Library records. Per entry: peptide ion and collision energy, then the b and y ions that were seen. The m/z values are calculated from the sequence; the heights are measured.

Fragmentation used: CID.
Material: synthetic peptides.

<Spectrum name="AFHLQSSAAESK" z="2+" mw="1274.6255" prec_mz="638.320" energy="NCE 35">
<mzs>234.145 356.172 363.187 434.225 469.256 505.262 529.267 592.294 597.314 602.801 679.326 684.346 771.378 807.384 842.416 913.453 920.468 1042.495 1057.527 1129.527</mzs>
<intensities>10 30 2 4 13 3 100 7 12 7 23 4 2 33 3 6 41 20 5 3</intensities>
<annotation>"y2" "b3" "y3" "y4" "b4" "y5" "y10 2+" "y6" "b5" "y11 2+" "y7" "b6" "b7" "y8" "b8" "b9" "y9" "b10" "y10" "b11"</annotation>
</Spectrum>

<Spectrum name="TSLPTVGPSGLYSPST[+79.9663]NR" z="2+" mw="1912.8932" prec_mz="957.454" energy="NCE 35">
<mzs>289.162 399.224 470.176 500.271 537.734 557.208 581.250 599.340 629.777 654.261 656.361 658.288 707.822 741.293 753.414 758.346 806.872 840.446 863.414 897.468 904.356 906.930 1010.552 1017.440 1074.462 1161.494 1173.615 1258.546 1260.647 1315.568 1414.636 1515.684 1612.737 1739.789</mzs>
<intensities>2 3 2 2 2 4 15 11 2 21 4 2 4 29 2 17 100 2 27 2 13 3 3 3 5 5 13 20 9 54 7 2 3 2</intensities>
<annotation>"y2" "b4" "y3" "b5" "y9 2+" "y4" "y10 2+" "b6" "y11 2+" "y5" "b7" "y12 2+" "y13 2+" "y6" "b8" "y14 2+" "y15 2+" "b9" "y16 2+" "b10" "y7" "y17 2+" "b11" "y8" "y9" "y10" "b12" "y11" "b13" "y12" "y13" "y14" "y15" "b17"</annotation>
</Spectrum>

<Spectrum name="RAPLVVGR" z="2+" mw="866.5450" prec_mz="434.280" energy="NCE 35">
<mzs>175.119 215.642 219.645 228.146 232.140 269.179 272.184 318.713 320.711 325.198 331.209 347.224 356.229 430.277 438.282 537.351 543.361 636.419 640.414 693.441 711.451</mzs>
<intensities>44 32 3 16 8 2 33 2 27 4 12 2 5 9 6 71 10 57 100 49 78</intensities>
<annotation>"y1" "y4 2+" "b4 2+" "b2" "y2" "b5 2+" "y5 2+" "b6 2+" "y6 2+" "b3" "y3" "b7 2+" "y7 2+" "y4" "b4" "b5" "y5" "b6" "y6" "b7" "y7"</annotation>
</Spectrum>

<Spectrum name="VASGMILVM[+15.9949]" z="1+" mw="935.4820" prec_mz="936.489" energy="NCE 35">
<mzs>378.206 446.207 491.290 559.291 622.330 672.375 679.352 766.384 771.443</mzs>
<intensities>8 4 6 24 3 69 3 14 100</intensities>
<annotation>"y3" "b5" "y4" "b6" "y5" "b7" "y6" "y7" "b8"</annotation>
</Spectrum>

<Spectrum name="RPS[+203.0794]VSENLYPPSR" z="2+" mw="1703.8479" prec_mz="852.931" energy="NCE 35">
<mzs>254.161 359.204 423.727 456.257 488.248 543.775 581.299 619.320 625.307 643.341 722.359 726.354 730.373 732.404 765.875 846.447 859.416 973.458 975.489 1062.521 1086.543 1161.590 1249.606 1346.659 1451.701 1530.743 1548.754</mzs>
<intensities>2 4 3 34 2 4 3 11 1 3 38 2 8 18 2 44 5 8 2 8 12 7 100 4 6 14 33</intensities>
<annotation>"b2" "y3" "y7 2+" "y4" "y8 2+" "b8 2+" "y10 2+" "y5" "b9 2+" "b4" "b11 2+" "y11 2+" "b5" "y6" "b12 2+" "y7" "b6" "b7" "y8" "y9" "b8" "y10" "b9" "b10" "y11" "b12" "y12"</annotation>
</Spectrum>

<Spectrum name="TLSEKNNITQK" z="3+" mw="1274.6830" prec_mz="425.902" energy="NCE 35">
<mzs>147.113 188.613 215.139 245.155 275.171 302.171 337.179 359.198 376.219 394.201 450.743 487.767 489.303 501.267 531.283 565.296 587.825 603.346 787.394</mzs>
<intensities>2 3 16 1 1 1 3 2 24 2 4 3 6 3 100 4 3 5 2</intensities>
<annotation>"y1" "y3 2+" "b2" "y4 2+" "y2" "b3" "b6 2+" "y6 2+" "y3" "b7 2+" "b8 2+" "y8 2+" "y4" "b9 2+" "y9 2+" "b10 2+" "y10 2+" "y5" "b7"</annotation>
</Spectrum>

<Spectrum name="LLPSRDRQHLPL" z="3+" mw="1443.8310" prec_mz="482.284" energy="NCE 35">
<mzs>227.175 229.155 324.228 411.260 419.748 439.746 517.796 552.307 561.312 567.361 607.356 608.849 609.839 657.375 666.381 1103.607</mzs>
<intensities>2 8 3 5 1 8 2 9 14 100 2 13 7 34 11 2</intensities>
<annotation>"b2" "y2" "b3" "b4" "b7 2+" "y7 2+" "y8 2+" "b9 2+" "y9 2+" "b5" "y5" "b10 2+" "y10 2+" "b11 2+" "y11 2+" "b9"</annotation>
</Spectrum>